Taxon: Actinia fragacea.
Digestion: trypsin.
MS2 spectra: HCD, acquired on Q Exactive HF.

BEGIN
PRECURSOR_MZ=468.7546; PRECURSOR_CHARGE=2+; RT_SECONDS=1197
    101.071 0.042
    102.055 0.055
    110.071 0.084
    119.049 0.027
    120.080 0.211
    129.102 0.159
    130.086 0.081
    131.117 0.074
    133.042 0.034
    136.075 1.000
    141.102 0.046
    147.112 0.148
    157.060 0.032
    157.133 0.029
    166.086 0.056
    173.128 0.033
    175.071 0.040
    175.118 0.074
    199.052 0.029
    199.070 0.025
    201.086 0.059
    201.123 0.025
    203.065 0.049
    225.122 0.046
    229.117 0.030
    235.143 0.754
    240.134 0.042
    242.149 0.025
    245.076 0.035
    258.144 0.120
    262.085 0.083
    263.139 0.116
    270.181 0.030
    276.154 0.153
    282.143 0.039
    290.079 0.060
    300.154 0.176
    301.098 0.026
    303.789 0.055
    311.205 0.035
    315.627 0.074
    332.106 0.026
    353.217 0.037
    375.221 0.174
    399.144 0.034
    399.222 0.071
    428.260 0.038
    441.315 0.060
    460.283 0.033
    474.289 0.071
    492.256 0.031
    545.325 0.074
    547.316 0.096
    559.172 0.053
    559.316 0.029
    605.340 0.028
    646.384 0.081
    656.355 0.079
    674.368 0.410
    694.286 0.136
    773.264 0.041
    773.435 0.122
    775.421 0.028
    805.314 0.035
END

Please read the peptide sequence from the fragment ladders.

Taking the precursor at m/z 468.7546 with its charge of 2+, we get a neutral mass of 935.495 Da.

y-ion series, C-terminus onward, starting at 19.018 (water plus a proton):
y1 147.112: +128.094 = K
y2 276.154: +129.042 = E
y3 375.221: +99.067 = V
y4 474.289: +99.068 = V
y5 545.325: +71.036 = A
y6 674.368: +129.043 = E
y7 773.435: +99.067 = V
Between the last y ion and the whole peptide (MH+): 163.07 = Y

Matched peptide: YVEAVVEK. Calculated mass: 935.496 Da.

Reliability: 99%
Peak annotations:
102.055: immonium E
129.102: y1-H2O
130.086: y1-NH3
136.075: immonium Y
147.112: y1
201.086: int(EA)
201.123: int(VE-CO)
229.117: int(VE)
235.143: a2
258.144: y2-H2O
263.139: b2
270.181: int(AVV)
276.154: y2
282.143: int(VEA-H2O)
300.154: int(VEA)
375.221: y3
399.222: int(VEAV)
474.289: y4
545.325: y5
656.355: y6-H2O
674.368: y6
773.435: y7